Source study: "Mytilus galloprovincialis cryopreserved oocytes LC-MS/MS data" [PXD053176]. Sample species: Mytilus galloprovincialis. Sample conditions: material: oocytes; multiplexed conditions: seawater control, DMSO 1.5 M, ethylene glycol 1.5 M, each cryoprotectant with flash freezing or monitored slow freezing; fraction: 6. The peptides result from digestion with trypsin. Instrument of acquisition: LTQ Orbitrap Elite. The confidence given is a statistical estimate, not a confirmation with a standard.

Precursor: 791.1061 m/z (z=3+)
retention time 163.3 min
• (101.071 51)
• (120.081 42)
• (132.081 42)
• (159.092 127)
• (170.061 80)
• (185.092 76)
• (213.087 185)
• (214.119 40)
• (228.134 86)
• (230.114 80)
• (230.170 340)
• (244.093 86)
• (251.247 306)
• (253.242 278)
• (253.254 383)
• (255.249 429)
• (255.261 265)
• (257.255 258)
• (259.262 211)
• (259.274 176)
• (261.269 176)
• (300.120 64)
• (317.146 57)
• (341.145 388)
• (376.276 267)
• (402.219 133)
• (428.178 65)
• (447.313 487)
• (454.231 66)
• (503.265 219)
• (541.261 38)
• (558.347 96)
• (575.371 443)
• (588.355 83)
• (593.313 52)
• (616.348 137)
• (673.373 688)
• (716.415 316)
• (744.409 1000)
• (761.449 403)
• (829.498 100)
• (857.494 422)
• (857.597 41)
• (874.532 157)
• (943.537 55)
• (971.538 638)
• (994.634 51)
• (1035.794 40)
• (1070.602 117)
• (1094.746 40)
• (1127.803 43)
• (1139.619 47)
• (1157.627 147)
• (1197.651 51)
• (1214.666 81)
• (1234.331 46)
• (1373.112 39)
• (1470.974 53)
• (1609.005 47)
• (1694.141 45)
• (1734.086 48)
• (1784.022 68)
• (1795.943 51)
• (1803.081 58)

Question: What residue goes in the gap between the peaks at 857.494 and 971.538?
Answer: The step is 114.044; asparagine (N) has residue mass 114.043 and matches it.

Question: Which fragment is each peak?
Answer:
101.071  immonium Q
159.092  immonium W
185.092  int. SP
213.087  int. PD
214.119  int. NV
228.134  int. LN
230.170  cleaved tag
244.093  int. DQ
300.120  int. SPD
341.145  int. PDQ
376.276  y1
402.219  b2
428.178  int. SPDQ
447.313  y2
454.231  int. PDQL
503.265  b3
558.347  y3-NH3
575.371  y3
588.355  a4
616.348  b4
673.373  b5
716.415  a6
744.409  b6
761.449  y4
829.498  a7
857.494  b7
874.532  y5
943.537  a8
971.538  b8
1070.602  b9
1139.619  b10-H2O
1157.627  b10
1197.651  y8-NH3
1214.666  y8

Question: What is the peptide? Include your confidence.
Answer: [+229.1629]-GDTLGALNVSPDQLWQAK[+229.1629] (confidence 99%)

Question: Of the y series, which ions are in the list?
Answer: y1, y2, y3, y4, y5 and y8.